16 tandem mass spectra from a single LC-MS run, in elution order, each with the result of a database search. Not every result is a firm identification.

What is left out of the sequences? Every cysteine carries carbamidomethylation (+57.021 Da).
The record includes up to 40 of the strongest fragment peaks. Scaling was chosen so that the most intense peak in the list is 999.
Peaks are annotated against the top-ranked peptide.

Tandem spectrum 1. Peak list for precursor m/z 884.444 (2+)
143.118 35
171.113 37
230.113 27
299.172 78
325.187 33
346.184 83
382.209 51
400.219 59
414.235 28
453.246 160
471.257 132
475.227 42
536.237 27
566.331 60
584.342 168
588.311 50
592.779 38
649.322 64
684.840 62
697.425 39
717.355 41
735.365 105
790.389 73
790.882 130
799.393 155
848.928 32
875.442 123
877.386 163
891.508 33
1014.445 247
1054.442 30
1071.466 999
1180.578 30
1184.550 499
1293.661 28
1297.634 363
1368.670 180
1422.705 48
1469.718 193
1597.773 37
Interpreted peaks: nothing assigned
Assignment: unknown
Part of the spectrum fits: AVQTALIGHCELQGNR/2 at m/z 883.95, with b2+ 171.11, b3+ 299.17, y3+ 346.18, b4+ 400.22, b5+ 471.26, b6+ 584.34, b7+ 697.43, b9+ 891.51, b11+ 1180.58, b12+ 1293.66

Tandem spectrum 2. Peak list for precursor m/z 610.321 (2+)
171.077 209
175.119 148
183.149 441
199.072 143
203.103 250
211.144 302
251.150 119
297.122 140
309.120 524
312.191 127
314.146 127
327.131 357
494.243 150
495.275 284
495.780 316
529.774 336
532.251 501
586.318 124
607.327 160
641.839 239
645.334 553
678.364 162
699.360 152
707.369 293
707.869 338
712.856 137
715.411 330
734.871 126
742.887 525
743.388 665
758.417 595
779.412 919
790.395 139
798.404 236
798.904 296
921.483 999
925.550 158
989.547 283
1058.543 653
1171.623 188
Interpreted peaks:
ion	m/z
y1+ +R	175.12
y4+ +TM[+15.9949]A	494.24
y5+ +I	607.33
y6+ +A	678.36
y7+ +T	779.41
y9+ +PI	989.55
y9++	495.28
y7-CH4SO+	715.41
y9-CH4SO+	925.55
a2+	203.10
y9++ M+1	495.78
Assignment: TEPITAITM[+15.9949]AR
Est. probability: 0.95
Calculated mass: 1218.6278 Da
From protein: Putative sgc region protein SgcQ (sgcQ, A0A0D8FR08)

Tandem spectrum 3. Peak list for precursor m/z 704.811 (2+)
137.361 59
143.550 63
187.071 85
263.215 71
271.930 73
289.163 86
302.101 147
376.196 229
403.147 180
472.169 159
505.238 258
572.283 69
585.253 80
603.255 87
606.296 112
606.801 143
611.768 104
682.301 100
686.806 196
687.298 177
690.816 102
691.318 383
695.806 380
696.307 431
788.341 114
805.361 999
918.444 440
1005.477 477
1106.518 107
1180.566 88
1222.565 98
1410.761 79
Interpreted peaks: nothing assigned
Assignment: not identified

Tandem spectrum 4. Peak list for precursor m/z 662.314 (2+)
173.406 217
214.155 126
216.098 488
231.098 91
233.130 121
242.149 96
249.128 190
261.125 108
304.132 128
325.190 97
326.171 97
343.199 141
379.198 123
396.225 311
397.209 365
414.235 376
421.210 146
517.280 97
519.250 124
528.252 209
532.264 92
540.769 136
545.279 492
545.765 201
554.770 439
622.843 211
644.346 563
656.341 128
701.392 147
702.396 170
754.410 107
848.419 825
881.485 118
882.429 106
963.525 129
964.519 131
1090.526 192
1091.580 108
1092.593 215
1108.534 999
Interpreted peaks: nothing assigned
Assignment: unidentified

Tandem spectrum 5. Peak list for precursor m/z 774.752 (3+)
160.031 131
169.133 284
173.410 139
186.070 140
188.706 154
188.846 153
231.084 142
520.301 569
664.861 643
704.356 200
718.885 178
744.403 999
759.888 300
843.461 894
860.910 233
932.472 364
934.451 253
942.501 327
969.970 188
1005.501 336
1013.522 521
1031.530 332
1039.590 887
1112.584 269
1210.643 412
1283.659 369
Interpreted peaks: nothing assigned
Assignment: no peptide assigned

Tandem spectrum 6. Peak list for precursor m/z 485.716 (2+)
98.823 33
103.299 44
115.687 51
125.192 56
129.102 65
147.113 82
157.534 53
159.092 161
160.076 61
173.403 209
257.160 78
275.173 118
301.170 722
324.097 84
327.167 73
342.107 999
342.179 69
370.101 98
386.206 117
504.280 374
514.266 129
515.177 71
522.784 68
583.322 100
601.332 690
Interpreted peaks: nothing assigned
Assignment: none found

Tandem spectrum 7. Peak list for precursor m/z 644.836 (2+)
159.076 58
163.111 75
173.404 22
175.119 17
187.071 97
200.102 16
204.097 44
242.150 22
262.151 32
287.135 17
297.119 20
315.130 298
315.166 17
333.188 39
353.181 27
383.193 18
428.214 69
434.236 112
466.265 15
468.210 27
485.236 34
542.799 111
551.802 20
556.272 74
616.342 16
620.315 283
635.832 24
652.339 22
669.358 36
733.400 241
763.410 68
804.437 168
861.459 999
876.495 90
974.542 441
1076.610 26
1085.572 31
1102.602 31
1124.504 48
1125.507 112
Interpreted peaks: nothing assigned
Assignment: unidentified
Part of the spectrum fits: VNTVIFAADLAR/2 at m/z 645.36, with y1+ 175.12, b3+ 315.17, y6+ 616.34, y7+ 763.41, y8+ 876.50, y10+ 1076.61

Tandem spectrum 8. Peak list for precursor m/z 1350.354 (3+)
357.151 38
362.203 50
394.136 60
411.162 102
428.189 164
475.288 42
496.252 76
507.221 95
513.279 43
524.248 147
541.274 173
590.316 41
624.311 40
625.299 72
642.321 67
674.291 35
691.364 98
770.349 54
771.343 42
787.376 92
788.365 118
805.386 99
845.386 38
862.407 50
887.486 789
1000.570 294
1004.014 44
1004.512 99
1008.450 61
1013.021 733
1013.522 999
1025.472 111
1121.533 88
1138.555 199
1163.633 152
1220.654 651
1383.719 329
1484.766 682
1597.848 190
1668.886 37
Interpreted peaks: nothing assigned
Assignment: no reliable match

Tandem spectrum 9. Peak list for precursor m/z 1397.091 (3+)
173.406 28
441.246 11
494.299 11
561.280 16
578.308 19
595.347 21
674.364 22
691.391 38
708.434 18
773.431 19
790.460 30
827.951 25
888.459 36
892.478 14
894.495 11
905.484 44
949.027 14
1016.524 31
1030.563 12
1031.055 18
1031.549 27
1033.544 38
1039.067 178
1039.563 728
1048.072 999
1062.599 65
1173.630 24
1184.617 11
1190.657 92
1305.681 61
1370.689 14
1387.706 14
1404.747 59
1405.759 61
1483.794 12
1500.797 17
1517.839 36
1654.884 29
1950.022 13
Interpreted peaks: nothing assigned
Assignment: none found

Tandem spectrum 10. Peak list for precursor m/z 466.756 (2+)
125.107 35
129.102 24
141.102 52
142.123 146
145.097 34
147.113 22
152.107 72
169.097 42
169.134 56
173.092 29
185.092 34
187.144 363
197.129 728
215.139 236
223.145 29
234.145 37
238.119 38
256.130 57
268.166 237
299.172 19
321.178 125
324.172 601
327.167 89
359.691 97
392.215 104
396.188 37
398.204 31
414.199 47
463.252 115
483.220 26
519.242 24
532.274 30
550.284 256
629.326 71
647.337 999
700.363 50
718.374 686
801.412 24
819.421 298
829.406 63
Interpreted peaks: nothing assigned
Assignment: not identified

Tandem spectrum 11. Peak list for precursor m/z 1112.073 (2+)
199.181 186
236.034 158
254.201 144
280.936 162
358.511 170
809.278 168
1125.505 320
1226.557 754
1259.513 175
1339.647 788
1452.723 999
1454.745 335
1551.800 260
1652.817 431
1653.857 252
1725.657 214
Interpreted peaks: nothing assigned
Assignment: no peptide assigned

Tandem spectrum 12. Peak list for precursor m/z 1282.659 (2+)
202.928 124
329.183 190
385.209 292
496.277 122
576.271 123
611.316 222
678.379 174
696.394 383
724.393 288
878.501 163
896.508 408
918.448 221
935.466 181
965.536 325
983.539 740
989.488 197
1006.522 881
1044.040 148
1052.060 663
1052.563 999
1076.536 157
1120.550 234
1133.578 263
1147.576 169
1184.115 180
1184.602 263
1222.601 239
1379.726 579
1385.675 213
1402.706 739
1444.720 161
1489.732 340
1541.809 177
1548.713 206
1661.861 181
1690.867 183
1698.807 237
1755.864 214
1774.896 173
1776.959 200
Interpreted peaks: nothing assigned
Assignment: unidentified

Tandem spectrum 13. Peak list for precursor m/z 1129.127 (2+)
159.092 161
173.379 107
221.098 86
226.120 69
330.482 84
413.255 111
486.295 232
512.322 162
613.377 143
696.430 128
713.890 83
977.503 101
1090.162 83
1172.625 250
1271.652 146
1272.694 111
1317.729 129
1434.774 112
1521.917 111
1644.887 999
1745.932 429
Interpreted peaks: nothing assigned
Assignment: no reliable match

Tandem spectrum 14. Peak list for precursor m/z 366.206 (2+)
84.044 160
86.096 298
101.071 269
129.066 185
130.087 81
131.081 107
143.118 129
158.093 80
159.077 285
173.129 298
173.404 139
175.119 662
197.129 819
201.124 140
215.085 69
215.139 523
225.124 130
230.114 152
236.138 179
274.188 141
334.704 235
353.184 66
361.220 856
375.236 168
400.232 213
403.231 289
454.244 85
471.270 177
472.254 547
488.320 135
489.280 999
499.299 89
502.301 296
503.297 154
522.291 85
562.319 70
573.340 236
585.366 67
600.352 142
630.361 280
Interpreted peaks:
ion	m/z
y1+ +R	175.12
y3+ +ID	403.23
y4+ +V	502.30
y5+ +A	573.34
y6+ +G	630.36
b2+ +TG	159.08
b3+ +A	230.11
y1-NH3+	158.09
a2+	131.08
immonium L/I	86.10
Assignment: TGAVIDR
Est. probability: 0.85
Also possible: another sequence or form (0.15)
Calculated mass: 730.3974 Da
From protein: Elongation factor P (efp, A0A0D8FR86)

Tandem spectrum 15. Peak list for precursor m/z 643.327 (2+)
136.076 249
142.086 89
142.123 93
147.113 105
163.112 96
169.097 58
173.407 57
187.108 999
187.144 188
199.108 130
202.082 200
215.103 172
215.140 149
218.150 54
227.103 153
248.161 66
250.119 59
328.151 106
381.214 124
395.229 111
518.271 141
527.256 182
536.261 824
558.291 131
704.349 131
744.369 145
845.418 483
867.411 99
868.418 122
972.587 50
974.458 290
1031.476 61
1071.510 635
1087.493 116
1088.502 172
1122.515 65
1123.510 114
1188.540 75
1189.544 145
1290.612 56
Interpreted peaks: nothing assigned
Assignment: no confident match
Part of the spectrum fits: DVSNYGTTGYYWHYAK/3 at m/z 642.29, with y1+ 147.11, b2+ 215.10, y2+ 218.15, y3+ 381.21, y4+ 518.27, y5+ 704.35, y6+ 867.41, y8+ 1087.49, y9+ 1188.54

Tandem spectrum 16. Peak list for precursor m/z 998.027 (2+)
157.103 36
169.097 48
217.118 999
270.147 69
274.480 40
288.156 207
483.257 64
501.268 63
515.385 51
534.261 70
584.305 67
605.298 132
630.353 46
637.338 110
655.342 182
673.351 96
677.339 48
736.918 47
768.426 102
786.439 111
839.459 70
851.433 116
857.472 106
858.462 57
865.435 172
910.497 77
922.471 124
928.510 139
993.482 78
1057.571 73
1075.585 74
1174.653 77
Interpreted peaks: nothing assigned
Assignment: no peptide assigned

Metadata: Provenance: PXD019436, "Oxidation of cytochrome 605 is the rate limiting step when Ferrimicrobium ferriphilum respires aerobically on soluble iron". Material from Ferrimicrobium acidiphilum DSM 19497 was analysed. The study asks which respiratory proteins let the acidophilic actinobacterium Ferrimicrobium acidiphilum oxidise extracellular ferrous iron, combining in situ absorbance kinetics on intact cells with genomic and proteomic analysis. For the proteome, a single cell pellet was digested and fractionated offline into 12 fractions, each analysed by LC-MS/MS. The peptides come from proteins digested with trypsin. Tandem mass spectra were obtained on Orbitrap Fusion by means of HCD fragmentation.